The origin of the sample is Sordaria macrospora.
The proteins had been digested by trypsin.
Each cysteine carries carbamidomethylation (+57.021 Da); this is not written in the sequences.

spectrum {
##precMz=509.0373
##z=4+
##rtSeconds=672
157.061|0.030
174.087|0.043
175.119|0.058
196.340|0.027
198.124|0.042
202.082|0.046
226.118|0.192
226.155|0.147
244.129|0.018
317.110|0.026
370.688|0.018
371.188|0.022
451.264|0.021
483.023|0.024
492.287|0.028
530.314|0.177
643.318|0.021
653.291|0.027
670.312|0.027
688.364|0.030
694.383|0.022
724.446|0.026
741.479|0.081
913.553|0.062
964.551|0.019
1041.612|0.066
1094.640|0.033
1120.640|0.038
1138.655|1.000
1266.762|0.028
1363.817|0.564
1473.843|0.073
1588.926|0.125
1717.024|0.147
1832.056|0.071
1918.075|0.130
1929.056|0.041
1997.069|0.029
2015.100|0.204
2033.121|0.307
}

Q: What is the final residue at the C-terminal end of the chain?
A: Arginine, R.

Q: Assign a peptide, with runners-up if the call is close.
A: NSDKPQPKPQATPVTLRR (99%)

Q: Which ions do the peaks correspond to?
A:
m/z 175.119: y1
m/z 741.479: y6
m/z 913.553: y8
m/z 1041.612: y9
m/z 1138.655: y10
m/z 1266.762: y11
m/z 1363.817: y12
m/z 1588.926: y14
m/z 530.314: y14³⁺
m/z 1717.024: y15
m/z 1832.056: y16
m/z 202.082: b2
m/z 317.110: b3
m/z 670.312: b6
m/z 724.446: y6-NH3
m/z 653.291: b6-NH3
m/z 174.087: a2
m/z 2033.121: parent
m/z 198.124: internal PQ-CO
m/z 226.118: internal PQ
m/z 226.155: internal KP
m/z 244.129: internal DK
m/z 451.264: internal KPQP

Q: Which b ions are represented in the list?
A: b2, b3 and b6.

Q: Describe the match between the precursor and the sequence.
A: The calculated m/z is 509.0367, so the error is +1.1 ppm.